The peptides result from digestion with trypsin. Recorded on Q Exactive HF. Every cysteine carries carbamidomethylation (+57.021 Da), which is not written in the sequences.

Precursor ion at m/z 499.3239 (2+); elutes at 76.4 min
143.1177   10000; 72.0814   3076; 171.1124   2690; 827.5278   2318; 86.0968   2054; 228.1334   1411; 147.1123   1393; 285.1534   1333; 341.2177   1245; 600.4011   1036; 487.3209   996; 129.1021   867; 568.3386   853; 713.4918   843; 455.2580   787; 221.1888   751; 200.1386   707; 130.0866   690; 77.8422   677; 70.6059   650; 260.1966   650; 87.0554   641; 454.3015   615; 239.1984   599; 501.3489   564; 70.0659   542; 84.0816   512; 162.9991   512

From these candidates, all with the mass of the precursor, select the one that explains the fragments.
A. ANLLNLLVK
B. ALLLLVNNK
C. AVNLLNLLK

C, AVNLLNLLK.

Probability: 99%
Identified fragments: 72.08 Imm-V, 84.08 Imm-K-NH3, 86.10 Imm-L/I, 87.06 Imm-N, 129.10 y1-H2O, 130.09 y1-NH3, 143.12 a2, 147.11 y1, 171.11 b2, 200.14 internal NL-CO, 228.13 internal NL, 260.20 y2, 285.15 b3, 341.22 internal NLL, 454.30 internal LLNL, 455.26 internal NLLN, 487.32 y4, 600.40 y5, 713.49 y6, 827.53 y7